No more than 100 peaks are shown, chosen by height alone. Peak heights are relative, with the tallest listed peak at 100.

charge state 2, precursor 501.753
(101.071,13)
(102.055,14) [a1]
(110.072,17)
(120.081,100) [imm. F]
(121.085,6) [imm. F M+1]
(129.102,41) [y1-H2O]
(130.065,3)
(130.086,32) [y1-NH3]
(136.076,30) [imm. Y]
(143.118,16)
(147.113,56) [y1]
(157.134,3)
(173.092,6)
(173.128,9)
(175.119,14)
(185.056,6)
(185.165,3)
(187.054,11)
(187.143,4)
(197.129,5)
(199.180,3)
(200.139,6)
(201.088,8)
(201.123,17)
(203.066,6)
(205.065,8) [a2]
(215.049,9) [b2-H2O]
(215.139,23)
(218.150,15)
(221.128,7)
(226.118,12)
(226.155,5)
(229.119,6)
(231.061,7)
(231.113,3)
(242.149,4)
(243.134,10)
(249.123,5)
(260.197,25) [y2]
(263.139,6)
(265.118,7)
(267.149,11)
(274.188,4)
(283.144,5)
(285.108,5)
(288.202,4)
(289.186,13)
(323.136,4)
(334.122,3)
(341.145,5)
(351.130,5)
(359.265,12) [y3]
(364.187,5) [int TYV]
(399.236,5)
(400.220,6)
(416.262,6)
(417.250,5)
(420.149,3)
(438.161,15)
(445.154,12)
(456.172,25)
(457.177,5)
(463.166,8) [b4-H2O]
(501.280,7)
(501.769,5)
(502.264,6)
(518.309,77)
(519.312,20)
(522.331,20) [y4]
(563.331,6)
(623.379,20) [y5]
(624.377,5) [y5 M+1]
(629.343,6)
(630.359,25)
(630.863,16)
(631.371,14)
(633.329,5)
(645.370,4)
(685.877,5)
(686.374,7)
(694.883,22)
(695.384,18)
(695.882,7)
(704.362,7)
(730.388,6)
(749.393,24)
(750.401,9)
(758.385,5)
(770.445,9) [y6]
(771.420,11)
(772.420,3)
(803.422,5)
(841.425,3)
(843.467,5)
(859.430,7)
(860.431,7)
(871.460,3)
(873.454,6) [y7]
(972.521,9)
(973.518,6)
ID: ECFTYVLK (99%)
Modifications: none
Chemical formula: C47H71N9O13S
Matched intensity: 35%
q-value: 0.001
Protein match: Xaa-Pro aminopeptidase 1 (Xpnpep1, Q6P1B1)
Species: Mus musculus
Neutral mass: 1001.491 Da
Residues the ladder does not order: none

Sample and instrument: Sample: Mus musculus. Conditions of this sample: strain: C57BL/10J; extract: SDS lysate, MED FASP LysC and trypsin digest. The protease here was trypsin. Which instrument and fragmentation? Q Exactive HF and HCD.